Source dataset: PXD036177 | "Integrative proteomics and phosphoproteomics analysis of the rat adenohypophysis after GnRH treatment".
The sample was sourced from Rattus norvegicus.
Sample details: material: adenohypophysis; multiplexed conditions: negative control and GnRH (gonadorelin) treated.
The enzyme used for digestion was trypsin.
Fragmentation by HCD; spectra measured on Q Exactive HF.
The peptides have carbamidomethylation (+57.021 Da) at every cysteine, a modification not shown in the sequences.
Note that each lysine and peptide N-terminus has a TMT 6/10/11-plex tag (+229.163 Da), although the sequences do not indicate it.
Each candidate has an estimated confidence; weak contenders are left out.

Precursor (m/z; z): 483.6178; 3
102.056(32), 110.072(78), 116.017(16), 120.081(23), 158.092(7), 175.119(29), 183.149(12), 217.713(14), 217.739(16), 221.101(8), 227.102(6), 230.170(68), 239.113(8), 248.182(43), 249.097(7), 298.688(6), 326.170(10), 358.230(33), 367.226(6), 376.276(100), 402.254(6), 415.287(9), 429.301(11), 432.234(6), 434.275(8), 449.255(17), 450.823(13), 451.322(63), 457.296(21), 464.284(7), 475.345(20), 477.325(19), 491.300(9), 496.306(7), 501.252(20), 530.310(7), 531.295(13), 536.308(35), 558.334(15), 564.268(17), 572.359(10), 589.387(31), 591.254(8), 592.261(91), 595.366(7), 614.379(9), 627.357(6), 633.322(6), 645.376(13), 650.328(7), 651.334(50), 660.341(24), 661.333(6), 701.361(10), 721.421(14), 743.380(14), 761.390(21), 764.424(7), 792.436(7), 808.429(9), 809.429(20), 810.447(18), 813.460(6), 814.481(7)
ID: TAEETVNVK (99%)
Elemental formula: C57[13C]8H111N13[15N]2O21 | Theoretical neutral mass: 1447.8288 Da | Share of listed intensity explained: 27% | Bonds covered: 7 of 8 | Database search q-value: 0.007 | Protein: WD repeat domain 47 (Wdr47, G3V9M3) | Species: Rattus norvegicus | Order taken from the database: T1-A2
Fragment assignments:
y(1): 376.276
y(2): 475.345
y(3): 589.387
b(2): 402.254
b(3): 531.295
b(4): 660.341
b(5): 761.390
y(3)-NH3: 572.359
b(5)-H2O: 743.380
E immonium: 102.056
intact tag: 230.170